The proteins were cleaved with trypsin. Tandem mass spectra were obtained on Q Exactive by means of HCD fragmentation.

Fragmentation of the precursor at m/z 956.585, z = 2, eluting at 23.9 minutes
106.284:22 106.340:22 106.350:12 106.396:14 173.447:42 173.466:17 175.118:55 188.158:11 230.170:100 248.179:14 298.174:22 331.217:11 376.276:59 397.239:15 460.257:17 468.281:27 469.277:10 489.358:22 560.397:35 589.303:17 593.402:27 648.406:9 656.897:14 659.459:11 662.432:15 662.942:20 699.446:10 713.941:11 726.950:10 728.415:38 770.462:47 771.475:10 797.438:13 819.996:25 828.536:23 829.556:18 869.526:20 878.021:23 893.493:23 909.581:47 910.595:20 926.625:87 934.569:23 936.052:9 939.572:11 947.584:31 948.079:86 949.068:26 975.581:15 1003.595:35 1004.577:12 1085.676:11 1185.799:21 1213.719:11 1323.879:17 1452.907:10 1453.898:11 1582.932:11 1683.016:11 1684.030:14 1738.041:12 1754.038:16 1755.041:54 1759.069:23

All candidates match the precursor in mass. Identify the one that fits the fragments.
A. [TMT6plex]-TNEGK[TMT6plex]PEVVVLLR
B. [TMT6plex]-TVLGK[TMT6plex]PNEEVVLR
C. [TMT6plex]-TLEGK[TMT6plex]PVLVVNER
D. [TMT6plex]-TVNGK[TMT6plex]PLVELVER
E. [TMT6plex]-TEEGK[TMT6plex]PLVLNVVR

The answer is E, [TMT6plex]-TEEGK[TMT6plex]PLVLNVVR.

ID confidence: confident
Fragment ions: 175.118 y(1); 699.446 y(6); 909.581 y(8); 1323.879 y(10); 662.432 y(10)^2; 1452.907 y(11); 726.950 y(11)^2; 331.217 b(1); 460.257 b(2); 589.303 b(3); 1003.595 b(5); 1213.719 b(7); 656.897 b(8)^2; 770.462 b(10)^2; 819.996 b(11)^2; 1738.041 b(12); 869.526 b(12)^2; 975.581 a(5); 947.584 prec-18^2; 948.079 prec-17^2; 230.170 intact tag